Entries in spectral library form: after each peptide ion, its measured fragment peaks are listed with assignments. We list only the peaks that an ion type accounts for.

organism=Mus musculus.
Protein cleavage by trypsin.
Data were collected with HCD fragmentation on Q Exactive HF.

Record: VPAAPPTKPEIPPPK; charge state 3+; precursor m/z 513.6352
129.102|100 y1-18
130.086|7 y1-17
147.112|18 y1
169.133|8 a2
226.154|16 y2-18
240.133|15 internal-PAA
244.164|89 y2
341.217|11 y3
389.227|6 y7^2
424.253|11 internal-PPTK
438.269|27 y4
600.851|33 y11^2
636.370|7 y12^2
777.448|12 y7
1103.641|6 y10
Chance of being right: 0.99

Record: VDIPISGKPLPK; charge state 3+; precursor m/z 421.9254
129.102|14 y1-18
147.112|4 y1
183.148|83 internal-IP-28
187.107|23 a2
201.122|42 internal-IS
211.143|33 internal-IP
215.101|30 b2
226.154|7 y2-18
229.117|7 internal-DI
244.164|37 y2
273.154|4 internal-SGK
298.174|8 internal-PIS
326.169|3 internal-DIP
328.185|3 b3
363.728|5 y7^2
420.268|5 y8^2
454.301|21 y4
459.790|9 y9-18^2
468.795|100 y9^2
483.290|24 internal-PISGK
525.337|7 y10^2
580.344|3 internal-PISGKP
582.395|3 y5
582.854|2 y11^2
639.416|10 y6
708.436|5 y7-18
726.448|95 y7
839.531|30 y8
936.583|25 y9
Chance of being right: 0.99